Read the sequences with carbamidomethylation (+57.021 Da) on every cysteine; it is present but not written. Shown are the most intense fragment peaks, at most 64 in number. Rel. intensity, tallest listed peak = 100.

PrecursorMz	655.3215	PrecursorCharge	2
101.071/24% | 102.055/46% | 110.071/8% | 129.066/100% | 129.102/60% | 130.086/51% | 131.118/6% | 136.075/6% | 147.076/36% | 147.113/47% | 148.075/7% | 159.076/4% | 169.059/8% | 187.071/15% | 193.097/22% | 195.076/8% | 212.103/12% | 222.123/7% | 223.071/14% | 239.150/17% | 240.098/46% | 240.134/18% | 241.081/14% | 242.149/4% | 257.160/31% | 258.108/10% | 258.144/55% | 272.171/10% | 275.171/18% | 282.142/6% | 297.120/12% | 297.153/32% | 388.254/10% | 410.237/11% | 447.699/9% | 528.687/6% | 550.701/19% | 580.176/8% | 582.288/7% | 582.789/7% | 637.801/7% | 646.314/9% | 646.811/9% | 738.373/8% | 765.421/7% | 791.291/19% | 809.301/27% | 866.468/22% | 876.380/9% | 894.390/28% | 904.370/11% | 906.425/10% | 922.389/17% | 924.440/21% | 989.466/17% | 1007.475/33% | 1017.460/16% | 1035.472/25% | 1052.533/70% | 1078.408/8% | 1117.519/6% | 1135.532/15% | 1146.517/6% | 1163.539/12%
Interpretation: unassigned
Observed mass: 1308.628 Da

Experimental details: Material from Mus musculus was analysed. Sample details: strain: CD1; material: plasma; extract: heparin-bound fraction; health: normal pancreas. Proteolysis was carried out with trypsin. What were the spectra measured on? Q Exactive.